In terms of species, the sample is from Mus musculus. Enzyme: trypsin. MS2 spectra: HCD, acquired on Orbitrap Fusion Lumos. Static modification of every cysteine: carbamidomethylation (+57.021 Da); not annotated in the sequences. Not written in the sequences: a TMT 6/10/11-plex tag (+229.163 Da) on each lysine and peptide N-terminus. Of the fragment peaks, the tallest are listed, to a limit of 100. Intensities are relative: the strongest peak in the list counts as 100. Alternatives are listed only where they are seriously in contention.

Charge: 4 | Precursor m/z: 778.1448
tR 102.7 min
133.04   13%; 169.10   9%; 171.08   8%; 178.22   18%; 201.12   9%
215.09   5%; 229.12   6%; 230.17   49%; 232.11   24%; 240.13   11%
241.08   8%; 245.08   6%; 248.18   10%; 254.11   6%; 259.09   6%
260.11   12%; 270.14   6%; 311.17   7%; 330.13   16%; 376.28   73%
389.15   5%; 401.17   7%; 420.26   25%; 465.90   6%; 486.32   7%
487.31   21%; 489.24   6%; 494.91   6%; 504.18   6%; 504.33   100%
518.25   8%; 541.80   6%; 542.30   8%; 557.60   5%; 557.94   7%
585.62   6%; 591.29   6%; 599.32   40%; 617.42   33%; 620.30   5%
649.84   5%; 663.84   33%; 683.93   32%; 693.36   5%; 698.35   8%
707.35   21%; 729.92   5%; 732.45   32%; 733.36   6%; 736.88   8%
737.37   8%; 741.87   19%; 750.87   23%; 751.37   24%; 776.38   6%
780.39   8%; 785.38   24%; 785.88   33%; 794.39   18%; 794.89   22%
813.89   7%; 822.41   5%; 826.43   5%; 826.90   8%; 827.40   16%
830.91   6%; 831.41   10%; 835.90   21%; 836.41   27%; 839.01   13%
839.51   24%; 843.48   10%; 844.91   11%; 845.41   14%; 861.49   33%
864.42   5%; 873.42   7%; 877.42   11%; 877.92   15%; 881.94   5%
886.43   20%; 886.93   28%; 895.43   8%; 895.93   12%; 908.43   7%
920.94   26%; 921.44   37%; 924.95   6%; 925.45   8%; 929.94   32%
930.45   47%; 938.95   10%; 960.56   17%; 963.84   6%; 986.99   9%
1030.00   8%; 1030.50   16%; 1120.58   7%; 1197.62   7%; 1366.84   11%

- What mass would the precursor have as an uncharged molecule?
  3108.550 Da, the result of (m/z minus 1.00728) times 4.

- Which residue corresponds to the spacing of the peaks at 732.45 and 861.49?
  Spacing 129.04 -> glutamate (E), residue mass 129.04.

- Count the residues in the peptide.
  Residues: 21.

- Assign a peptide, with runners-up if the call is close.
  HKDNEDESSSTTSLCVEDIQK 0.99

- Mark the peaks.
  imm(C(cam)) at 133.04 | SL internal at 201.12 | VE internal at 229.12 | cleaved tag at 230.17 | CV-CO internal at 232.11 | ED internal at 245.08 | CV internal at 260.11 | y1 at 376.28 | CVE internal at 389.15 | b3(2+) at 420.26 | y2-H2O at 486.32 | y2-NH3 at 487.31 | CVED internal at 504.18 | y2 at 504.33 | b5(2+) at 541.80 | b5(2+) M+1 at 542.30 | b6(2+) at 599.32 | y3 at 617.42 | b7(2+) at 663.84 | b8-H2O(2+) at 698.35 | b8(2+) at 707.35 | y4 at 732.45 | b9-H2O(2+) at 741.87 | b9(2+) at 750.87 | b9(2+) M+1 at 751.37 | b10-H2O(2+) at 785.38 | b10-H2O(2+) M+1 at 785.88 | b10(2+) at 794.39 | b10(2+) M+1 at 794.89 | b11-H2O(2+) at 835.90 | b11-H2O(2+) M+1 at 836.41 | b3 at 839.51 | y5-H2O at 843.48 | b11(2+) at 844.91 | b11(2+) M+1 at 845.41 | y5 at 861.49 | b12-H2O(2+) at 886.43 | b12-H2O(2+) M+1 at 886.93 | b12(2+) at 895.43 | b12(2+) M+1 at 895.93 | b13-H2O(2+) at 929.94 | b13-H2O(2+) M+1 at 930.45 | b13(2+) at 938.95 | y6 at 960.56 | b14-NH3(2+) at 986.99 | y7 at 1120.58 | b6 at 1197.62

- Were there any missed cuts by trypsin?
  1 (after K2).